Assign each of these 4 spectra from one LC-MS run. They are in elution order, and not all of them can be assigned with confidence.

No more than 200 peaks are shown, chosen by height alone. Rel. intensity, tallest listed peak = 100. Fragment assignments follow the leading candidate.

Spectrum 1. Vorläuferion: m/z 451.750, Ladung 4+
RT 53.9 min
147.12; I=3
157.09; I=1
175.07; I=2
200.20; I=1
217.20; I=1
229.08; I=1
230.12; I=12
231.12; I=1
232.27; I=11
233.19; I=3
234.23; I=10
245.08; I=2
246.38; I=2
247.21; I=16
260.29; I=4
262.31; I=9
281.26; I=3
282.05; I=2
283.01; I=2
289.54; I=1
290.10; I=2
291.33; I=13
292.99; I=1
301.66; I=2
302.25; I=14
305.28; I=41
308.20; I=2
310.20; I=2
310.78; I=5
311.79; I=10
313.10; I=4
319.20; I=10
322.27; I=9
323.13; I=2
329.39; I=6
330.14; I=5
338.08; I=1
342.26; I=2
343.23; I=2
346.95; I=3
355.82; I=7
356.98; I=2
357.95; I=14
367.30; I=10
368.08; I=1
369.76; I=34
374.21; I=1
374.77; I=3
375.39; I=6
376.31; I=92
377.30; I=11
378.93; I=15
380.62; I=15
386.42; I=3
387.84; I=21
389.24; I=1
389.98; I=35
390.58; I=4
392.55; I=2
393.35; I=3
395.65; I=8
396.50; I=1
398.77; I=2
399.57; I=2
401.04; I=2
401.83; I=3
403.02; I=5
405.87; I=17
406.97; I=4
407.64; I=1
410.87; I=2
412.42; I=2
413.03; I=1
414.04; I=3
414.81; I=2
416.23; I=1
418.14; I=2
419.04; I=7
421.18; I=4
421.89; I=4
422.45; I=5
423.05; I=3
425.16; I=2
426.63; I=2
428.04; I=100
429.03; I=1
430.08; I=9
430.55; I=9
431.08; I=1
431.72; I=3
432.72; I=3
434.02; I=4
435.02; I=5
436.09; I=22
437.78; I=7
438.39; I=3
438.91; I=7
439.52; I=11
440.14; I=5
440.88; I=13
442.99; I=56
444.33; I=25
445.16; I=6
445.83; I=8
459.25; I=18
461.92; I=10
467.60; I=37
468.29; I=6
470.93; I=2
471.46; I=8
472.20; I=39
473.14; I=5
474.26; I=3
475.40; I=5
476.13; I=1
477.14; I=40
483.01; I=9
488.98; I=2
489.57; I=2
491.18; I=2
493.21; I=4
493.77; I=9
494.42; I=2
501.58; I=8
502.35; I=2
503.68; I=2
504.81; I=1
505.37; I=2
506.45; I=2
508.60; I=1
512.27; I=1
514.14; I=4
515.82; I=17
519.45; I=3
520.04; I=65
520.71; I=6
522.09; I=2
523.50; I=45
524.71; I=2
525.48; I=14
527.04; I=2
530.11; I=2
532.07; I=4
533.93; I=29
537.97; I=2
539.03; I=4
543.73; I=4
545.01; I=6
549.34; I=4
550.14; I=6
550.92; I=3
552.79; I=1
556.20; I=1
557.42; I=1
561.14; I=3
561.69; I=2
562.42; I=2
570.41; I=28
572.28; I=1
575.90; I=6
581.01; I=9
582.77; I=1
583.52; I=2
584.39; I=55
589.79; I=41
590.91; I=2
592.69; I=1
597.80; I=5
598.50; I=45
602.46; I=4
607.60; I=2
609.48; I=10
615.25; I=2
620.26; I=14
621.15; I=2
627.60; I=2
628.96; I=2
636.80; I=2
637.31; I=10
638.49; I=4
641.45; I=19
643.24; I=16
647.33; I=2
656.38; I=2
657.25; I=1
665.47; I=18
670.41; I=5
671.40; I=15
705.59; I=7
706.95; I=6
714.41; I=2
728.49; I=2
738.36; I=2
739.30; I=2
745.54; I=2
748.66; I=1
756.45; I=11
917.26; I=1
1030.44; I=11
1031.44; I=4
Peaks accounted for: -
Candidate peptides: not identified

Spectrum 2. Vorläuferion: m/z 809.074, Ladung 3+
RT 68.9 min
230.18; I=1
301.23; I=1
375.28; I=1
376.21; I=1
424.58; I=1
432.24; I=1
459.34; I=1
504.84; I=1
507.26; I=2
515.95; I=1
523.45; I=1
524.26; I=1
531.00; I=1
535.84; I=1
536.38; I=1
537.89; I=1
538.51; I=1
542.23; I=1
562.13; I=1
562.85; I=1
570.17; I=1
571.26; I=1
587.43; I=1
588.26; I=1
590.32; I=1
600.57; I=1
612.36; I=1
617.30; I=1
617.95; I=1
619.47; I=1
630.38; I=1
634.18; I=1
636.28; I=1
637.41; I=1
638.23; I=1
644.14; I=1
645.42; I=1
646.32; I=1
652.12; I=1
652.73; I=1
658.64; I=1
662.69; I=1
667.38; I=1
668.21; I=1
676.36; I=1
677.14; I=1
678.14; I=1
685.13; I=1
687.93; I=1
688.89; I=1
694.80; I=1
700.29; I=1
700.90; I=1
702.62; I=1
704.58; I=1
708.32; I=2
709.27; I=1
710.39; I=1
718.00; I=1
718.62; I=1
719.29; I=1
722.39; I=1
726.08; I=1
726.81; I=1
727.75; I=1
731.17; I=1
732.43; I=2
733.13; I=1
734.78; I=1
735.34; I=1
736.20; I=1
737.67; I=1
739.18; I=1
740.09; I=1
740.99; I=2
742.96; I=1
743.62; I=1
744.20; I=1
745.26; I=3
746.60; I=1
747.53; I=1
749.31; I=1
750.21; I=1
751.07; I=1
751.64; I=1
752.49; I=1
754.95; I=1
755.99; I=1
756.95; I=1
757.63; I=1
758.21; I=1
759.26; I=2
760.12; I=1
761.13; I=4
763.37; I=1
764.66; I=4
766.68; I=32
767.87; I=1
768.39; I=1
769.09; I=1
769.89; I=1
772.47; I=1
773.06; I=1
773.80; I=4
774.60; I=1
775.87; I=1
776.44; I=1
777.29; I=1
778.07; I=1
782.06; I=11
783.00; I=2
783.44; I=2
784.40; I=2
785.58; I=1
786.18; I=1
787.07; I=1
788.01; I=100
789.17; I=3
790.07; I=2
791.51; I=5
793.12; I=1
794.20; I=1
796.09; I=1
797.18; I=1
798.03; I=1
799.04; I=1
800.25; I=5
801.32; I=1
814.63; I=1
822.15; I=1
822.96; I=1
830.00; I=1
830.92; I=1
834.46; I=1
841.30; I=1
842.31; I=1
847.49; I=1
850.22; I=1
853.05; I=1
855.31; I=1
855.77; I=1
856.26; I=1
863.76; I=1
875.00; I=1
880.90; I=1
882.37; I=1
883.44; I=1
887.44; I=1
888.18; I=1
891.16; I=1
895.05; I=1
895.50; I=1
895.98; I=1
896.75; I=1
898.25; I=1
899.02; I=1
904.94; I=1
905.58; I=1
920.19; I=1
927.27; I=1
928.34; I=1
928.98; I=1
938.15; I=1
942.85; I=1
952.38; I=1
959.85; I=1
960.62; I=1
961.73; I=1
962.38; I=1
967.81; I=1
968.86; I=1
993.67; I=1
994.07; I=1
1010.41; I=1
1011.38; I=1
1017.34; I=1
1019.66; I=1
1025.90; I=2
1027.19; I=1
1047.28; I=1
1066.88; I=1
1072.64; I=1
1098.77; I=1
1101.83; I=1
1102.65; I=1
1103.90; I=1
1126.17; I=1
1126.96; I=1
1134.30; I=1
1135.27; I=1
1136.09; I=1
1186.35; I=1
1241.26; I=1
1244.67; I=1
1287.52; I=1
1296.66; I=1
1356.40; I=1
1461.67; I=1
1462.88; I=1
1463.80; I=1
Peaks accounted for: y4 at 783.44, y10^2 at 773.80, y10-H2O^2 at 764.66
Candidate peptides: {"(+229.16)-K(+229.16)M(+31.99)EM(+15.99)EMEQVFEMK(+229.16)": "very weak", "(+229.16)-K(+229.16)M(+31.99)EMEM(+15.99)EQVFEMK(+229.16)": "very weak"}

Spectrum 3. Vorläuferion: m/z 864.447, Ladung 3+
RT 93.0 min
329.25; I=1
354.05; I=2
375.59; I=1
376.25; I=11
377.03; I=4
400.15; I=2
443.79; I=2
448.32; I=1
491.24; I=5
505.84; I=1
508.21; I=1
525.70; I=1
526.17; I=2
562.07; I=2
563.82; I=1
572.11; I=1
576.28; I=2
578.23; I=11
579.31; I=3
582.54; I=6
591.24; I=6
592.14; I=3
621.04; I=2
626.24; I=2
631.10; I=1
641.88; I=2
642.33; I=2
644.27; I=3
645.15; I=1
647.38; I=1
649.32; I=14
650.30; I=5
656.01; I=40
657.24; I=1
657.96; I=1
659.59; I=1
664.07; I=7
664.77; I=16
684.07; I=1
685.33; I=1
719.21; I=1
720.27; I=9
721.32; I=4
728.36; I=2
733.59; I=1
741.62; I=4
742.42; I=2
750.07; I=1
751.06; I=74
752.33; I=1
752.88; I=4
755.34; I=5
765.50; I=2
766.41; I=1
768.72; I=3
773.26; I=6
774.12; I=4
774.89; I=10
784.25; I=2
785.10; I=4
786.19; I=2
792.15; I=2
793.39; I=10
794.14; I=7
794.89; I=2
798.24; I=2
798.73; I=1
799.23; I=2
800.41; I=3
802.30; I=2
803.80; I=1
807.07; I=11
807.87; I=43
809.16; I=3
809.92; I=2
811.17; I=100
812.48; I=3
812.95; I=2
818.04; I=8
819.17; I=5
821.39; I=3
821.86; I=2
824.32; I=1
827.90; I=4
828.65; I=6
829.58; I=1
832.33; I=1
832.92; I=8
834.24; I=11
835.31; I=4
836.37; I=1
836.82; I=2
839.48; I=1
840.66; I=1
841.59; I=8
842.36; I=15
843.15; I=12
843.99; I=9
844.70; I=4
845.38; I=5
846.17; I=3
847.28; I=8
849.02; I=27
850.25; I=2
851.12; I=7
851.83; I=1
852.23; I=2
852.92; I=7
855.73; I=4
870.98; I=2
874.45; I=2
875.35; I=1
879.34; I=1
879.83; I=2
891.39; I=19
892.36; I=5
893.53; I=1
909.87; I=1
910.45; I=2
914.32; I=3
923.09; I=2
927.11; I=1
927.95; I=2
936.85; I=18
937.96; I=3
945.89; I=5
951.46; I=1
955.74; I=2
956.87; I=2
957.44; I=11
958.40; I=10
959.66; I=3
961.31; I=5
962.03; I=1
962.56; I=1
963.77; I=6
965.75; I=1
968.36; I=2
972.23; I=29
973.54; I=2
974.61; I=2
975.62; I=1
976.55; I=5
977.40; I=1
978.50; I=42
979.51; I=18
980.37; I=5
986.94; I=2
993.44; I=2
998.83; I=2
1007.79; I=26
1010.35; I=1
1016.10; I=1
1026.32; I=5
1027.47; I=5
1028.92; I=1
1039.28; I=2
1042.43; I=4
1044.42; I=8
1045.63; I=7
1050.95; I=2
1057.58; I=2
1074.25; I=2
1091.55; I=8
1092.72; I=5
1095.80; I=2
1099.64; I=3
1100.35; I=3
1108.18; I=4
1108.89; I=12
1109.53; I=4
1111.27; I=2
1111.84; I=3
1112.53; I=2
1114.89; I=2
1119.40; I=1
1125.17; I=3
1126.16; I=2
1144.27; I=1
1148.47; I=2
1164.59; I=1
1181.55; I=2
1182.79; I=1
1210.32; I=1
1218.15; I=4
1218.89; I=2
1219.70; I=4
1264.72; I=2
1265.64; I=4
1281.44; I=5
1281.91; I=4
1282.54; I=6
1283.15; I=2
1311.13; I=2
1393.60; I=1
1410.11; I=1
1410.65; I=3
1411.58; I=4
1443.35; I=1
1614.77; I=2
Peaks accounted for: y1 +K(+229.16) at 376.25, y2 +D at 491.24, y3 +S at 578.23, y4 +A at 649.32, y5 +A at 720.27, y6 +N at 834.24, y7 +G at 891.39, y8 +S at 978.50, y9 +I at 1091.55, y11 +EW(+3.99) at 1410.65, b4 at 644.27, b5 +E at 773.26, b7 +AI at 957.44, b8 +S at 1044.42, b9 +H at 1181.55, b10^2 +E at 656.01, b11^2 +W(+3.99) at 751.06, b12^2 +I at 807.87, b15^2 +SGN at 936.85, b16^2 +A at 972.23, b17^2 +A at 1007.79, b18^2 +S at 1050.95, b19^2 +D at 1108.89, b5-H2O at 755.34, b13-H2O^2 or b13-NH3^2 at 842.36, y3+i at 579.31, b4+i at 645.15, y4+i at 650.30, y5+i at 721.32, y6+i at 835.31, y7+i at 892.36, y8+i at 979.51, y9+i at 1092.72
Candidate peptides: {"(+229.16)-ITAEEAISHEW(+3.99)ISGNAASDK(+229.16)": "strong"}

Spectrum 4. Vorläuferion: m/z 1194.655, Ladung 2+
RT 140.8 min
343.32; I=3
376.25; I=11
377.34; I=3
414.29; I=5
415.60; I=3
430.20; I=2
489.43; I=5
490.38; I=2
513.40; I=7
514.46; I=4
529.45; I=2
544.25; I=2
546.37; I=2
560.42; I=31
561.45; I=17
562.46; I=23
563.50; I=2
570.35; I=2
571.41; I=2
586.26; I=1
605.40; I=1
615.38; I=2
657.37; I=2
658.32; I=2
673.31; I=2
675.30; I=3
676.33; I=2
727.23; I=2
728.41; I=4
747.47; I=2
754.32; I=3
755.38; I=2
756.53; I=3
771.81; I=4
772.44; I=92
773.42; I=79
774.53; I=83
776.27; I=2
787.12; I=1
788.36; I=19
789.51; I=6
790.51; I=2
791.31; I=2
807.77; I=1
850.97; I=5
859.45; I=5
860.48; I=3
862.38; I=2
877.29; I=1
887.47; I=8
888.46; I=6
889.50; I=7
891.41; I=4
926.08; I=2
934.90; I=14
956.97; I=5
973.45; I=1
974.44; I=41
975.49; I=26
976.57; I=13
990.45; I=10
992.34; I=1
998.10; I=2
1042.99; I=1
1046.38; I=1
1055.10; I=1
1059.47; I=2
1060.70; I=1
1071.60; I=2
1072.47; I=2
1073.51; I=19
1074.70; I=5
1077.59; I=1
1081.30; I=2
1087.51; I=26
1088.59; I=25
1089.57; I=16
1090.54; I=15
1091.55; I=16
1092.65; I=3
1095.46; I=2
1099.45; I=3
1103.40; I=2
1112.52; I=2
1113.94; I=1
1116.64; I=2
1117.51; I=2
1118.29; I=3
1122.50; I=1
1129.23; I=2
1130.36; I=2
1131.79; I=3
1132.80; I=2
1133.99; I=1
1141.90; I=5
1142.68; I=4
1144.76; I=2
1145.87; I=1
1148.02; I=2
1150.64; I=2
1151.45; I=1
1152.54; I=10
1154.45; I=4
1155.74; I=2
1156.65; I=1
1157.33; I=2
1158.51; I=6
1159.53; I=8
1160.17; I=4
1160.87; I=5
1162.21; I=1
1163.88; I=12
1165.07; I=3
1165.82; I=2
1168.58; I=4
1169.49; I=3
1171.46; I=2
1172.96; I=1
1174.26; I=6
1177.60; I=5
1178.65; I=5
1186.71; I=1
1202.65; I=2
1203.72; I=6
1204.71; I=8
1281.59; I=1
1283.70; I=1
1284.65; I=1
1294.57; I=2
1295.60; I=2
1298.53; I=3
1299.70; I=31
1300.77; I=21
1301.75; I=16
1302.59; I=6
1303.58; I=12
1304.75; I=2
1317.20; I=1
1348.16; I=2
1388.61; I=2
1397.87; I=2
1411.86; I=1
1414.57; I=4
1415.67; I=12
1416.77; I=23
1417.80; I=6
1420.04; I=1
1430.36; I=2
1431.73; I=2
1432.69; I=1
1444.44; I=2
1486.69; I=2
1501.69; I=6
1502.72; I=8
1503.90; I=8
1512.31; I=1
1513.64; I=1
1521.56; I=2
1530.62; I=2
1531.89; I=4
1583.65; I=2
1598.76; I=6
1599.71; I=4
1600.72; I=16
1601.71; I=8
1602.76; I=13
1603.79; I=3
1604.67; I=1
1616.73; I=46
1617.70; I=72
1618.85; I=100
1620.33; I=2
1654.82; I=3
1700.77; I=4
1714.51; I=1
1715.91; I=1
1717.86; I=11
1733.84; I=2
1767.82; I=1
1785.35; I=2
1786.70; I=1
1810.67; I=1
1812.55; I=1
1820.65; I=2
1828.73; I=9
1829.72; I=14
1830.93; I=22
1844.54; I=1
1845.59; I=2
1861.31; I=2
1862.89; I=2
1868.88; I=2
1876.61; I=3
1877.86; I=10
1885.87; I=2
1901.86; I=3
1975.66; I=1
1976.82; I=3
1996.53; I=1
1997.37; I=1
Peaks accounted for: y1 +K(+229.16) at 376.25, y2 +L at 489.43, y3 +A at 560.42, y4 +D at 675.30, y6 +DP at 887.47, y7 +W(+15.99) at 1089.57, y8 +I at 1202.65, y9 +V at 1301.75, b1 +(+229.16)-I at 343.32, b2 +A at 414.29, b3 +V at 513.40, b4 +G at 570.35, b7 +SDS at 859.45, b8 +D at 974.44, b9 +L at 1087.51, b11 +VI at 1299.70, b12 +W(+15.99) at 1501.69, y4-NH3 at 658.32, y7-H2O at 1071.60, b10-H2O at 1168.58, y5 or b6 at 772.44, y12 or b13 at 1616.73, y1+i at 377.34, y2+i at 490.38, b7+i at 860.48, b8+i at 975.49, y7-H2O+i at 1072.47, b10-H2O+i at 1169.49, b11+i at 1300.77, y9+i at 1302.59
Candidate peptides: {"(+229.16)-IAVGSDSDLVIW(+15.99)DPDALK(+229.16)": "moderate", "(+229.16)-IAVGSDSDLVIWDP(+15.99)DALK(+229.16)": "very weak"}

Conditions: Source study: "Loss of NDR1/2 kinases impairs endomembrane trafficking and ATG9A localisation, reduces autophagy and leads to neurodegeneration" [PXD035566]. Sample organism: Mus musculus. The study asks how loss of the kinases NDR1 and NDR2 in neurons affects brain proteostasis, endocytosis and autophagy. Hippocampi from five neuron-specific Ndr1/2 double knockout mice and five control littermates at postnatal day 20 were TMT 10-plex labelled and analysed for total proteome and phosphoproteome. Only two runs are deposited: one high-pH fraction of the total proteome acquired with two fragmentation methods. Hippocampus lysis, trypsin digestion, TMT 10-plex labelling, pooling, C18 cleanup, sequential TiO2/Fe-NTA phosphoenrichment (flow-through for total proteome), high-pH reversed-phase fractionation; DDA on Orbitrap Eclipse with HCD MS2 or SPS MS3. The sample: strain: C57BL/6J background; material: hippocampus; time: postnatal day 20; extract: total proteome (phospho-enrichment flow-through), high-pH reversed-phase fraction; tmt mix: 5 control and 5 Ndr1/2 double knockout hippocampi; fraction: high-pH fraction 4. Proteins were proteolysed with trypsin. MS/MS on Orbitrap Eclipse, fragmentation by CID. Low-resolution MS/MS; allow 0.5 m/z on fragment masses.